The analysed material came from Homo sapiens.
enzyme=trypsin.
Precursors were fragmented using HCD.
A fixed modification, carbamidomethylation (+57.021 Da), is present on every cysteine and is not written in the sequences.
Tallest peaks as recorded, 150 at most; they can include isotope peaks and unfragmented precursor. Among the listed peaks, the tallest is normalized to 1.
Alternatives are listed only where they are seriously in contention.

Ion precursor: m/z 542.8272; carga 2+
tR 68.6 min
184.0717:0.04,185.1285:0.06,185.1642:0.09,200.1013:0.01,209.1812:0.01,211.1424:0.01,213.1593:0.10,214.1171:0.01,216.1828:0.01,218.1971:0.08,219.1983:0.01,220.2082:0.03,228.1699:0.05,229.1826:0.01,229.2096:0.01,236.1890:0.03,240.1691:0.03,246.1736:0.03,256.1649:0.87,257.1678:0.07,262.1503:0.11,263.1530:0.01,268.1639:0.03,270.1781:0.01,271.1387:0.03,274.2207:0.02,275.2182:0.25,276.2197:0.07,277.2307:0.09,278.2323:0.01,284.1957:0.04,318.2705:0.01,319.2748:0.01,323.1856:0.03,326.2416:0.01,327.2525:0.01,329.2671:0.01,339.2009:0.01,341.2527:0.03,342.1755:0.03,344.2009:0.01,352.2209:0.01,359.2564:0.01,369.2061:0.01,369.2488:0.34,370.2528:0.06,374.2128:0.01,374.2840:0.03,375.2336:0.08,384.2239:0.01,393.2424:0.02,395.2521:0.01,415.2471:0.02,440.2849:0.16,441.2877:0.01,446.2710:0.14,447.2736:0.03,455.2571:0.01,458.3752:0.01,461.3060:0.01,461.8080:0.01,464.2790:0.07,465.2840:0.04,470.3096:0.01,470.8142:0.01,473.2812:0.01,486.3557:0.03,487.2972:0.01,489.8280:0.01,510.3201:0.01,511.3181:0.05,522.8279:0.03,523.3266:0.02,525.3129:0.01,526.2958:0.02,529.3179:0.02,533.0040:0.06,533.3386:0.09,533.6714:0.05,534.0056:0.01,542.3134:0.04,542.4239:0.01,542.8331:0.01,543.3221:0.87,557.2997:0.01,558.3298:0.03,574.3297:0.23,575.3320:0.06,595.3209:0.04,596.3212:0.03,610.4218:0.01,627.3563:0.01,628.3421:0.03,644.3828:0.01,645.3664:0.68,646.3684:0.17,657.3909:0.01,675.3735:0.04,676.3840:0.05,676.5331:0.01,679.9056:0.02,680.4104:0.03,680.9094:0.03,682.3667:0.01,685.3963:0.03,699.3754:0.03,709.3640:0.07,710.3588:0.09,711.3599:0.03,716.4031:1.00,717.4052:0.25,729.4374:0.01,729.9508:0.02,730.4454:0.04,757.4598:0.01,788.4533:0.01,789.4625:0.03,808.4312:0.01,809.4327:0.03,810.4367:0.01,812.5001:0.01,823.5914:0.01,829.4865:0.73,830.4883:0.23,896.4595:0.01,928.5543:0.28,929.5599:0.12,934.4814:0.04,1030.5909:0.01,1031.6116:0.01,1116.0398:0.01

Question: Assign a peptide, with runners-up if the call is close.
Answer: (carb)-IVLAAQAISR (very strong)

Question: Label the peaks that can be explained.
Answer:
int LA	185.13
int VL-28	185.16
int AQ	200.10
int VL	213.16
a2	228.17
b2	256.16
b2+i	257.17
y2	262.15
y2+i	263.15
int AAQ	271.14
int VLA	284.20
y6(2+)	323.19
a3	341.25
int AAQA	342.18
b3	369.25
b3+i	370.25
y3	375.23
int LAAQ	384.22
y8(2+)	415.25
b4	440.28
b4+i	441.29
y4	446.27
y4+i	447.27
b5	511.32
y5-17	557.30
y5	574.33
y5+i	575.33
y6-18	627.36
y6-17	628.34
y6	645.37
y6+i	646.37
y7-17	699.38
y7	716.40
y7+i	717.41
y8	829.49
y8+i	830.49
y9	928.55
y9+i	929.56